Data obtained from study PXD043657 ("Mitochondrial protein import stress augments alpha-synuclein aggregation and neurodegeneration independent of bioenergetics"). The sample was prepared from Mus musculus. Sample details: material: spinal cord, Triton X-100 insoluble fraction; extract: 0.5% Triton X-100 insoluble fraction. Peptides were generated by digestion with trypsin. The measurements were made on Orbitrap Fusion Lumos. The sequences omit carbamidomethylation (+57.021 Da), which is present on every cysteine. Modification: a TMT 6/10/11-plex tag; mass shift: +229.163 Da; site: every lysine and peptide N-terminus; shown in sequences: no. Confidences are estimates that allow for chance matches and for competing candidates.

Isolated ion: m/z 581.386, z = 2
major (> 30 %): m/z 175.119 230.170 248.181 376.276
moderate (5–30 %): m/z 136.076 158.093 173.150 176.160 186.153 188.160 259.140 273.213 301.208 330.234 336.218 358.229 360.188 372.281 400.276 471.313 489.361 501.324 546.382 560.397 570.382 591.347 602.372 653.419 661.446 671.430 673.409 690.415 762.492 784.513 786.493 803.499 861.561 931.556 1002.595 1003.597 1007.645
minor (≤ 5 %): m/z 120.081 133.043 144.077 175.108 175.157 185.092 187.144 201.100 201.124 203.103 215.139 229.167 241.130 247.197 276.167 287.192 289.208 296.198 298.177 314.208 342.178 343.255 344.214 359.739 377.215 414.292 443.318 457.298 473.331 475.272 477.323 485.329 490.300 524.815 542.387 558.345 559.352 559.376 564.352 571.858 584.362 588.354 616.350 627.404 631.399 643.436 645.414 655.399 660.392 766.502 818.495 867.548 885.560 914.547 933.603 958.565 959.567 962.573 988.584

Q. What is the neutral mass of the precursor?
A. Neutral mass: 1160.757 Da; formula: (m/z − 1.00728) × 2.

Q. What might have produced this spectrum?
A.
1. AVTTALK: 99%

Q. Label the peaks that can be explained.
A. 230.170 = cleaved tag; 273.213 = a1; 301.208 = b1; 372.281 = a2; 376.276 = y1; 400.276 = b2; 473.331 = a3; 489.361 = y2; 501.324 = b3; 542.387 = y3-H2O; 560.397 = y3; 584.362 = b4-H2O; 602.372 = b4; 643.436 = y4-H2O; 645.414 = a5; 655.399 = b5-H2O; 661.446 = y4; 673.409 = b5; 762.492 = y5; 786.493 = b6; 861.561 = y6
Further peaks fit a co-eluting peptide: QLVTITTR, charge 2, m/z 580.87; its peaks: 175.119 = y1; 276.167 = y2; 377.215 = y3; 471.313 = b2; 490.300 = y4; 570.382 = b3; 591.347 = y5; 671.430 = b4; 690.415 = y6; 784.513 = b5; 803.499 = y7; 885.560 = b6